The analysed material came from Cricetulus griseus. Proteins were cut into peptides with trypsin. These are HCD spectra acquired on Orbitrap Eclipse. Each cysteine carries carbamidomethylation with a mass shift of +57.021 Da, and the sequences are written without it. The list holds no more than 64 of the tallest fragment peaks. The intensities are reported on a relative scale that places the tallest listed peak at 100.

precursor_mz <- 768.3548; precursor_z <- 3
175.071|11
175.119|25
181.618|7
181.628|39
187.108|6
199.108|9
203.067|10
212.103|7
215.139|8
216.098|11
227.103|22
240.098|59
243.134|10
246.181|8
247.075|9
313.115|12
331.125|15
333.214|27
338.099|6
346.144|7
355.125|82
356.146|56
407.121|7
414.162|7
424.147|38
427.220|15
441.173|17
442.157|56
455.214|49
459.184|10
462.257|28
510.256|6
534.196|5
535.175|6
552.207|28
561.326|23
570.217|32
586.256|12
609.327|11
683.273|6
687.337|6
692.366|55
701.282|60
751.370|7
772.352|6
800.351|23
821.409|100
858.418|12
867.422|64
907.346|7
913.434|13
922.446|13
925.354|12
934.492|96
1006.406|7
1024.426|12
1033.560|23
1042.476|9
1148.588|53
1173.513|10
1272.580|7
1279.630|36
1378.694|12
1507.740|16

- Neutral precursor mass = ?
  (m/z − 1.00728) × 3 = 2302.043 Da.

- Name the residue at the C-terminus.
  Lysine [K].

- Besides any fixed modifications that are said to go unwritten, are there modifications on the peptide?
  Yes, modified as follows: cyclisation to pyroglutamate on the N-terminus.

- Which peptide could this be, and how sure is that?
  1) (pyro)-QQDSQPEEVMDVLEMVESVK, 99%

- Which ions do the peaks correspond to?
  internal DS-CO (175.071), internal SV (187.108), internal PE-CO (199.108), internal DS (203.067), a2 (212.103), internal LE-CO (215.139), internal SQ (216.098), internal PE (227.103), b2 (240.098), internal LE (243.134), y2 (246.181), internal MD (247.075), internal QDS-H2O (313.115), internal QDS (331.125), y3 (333.214), b3-NH3 (338.099), internal VMD (346.144), b3 (355.125), internal PEE (356.146), a4 (414.162), b4-H2O (424.147), b4 (442.157), internal PEEV (455.214), internal QDSQ (459.184), y4 (462.257), b5-H2O (552.207), y5 (561.326), b5 (570.217), internal PEEVM (586.256), y6 (692.366), internal PEEVMD (701.282), y7 (821.409), y15-H2O++ (858.418), y15++ (867.422), b8-H2O (907.346), y16-H2O++ (922.446), b8 (925.354), y8 (934.492), b9-H2O (1006.406), b9 (1024.426), y9 (1033.560), y10 (1148.588), y11 (1279.630), y12 (1378.694), y13 (1507.740)

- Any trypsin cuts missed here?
  There are none.

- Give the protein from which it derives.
  Pinin (Pnn, A0A8C2M8W9), residues 378 to 397; number of other genes with the same peptide: 1.